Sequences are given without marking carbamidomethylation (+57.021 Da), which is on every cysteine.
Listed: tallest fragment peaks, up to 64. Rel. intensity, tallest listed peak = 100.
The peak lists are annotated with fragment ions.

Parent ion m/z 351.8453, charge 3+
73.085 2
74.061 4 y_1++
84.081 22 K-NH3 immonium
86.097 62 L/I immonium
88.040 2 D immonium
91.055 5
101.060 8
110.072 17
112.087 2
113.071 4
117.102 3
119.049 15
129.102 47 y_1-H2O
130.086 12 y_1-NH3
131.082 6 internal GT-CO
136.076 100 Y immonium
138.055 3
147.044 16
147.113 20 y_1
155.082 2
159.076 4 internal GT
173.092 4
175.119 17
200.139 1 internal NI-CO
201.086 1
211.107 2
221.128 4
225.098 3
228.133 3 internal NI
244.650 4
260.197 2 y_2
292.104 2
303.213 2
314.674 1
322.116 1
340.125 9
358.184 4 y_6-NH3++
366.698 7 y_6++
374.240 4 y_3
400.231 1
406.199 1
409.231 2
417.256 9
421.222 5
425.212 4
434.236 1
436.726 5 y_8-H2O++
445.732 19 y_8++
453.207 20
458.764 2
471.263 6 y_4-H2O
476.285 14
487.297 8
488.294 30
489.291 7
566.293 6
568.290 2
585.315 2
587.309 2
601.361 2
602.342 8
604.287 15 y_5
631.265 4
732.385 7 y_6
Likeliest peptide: YGTKDDNIK, 0.99
Modified residues: none | Calculated monoisotopic mass: 1052.5138 Da | Share of listed intensity explained: 58% | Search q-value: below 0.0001 | Measured neutral mass: 1052.514 Da | Order taken from the database: G2-T3

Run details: This sample is of Nasonia vitripennis origin. The protease here was trypsin. Acquisition instrument: Q Exactive HF.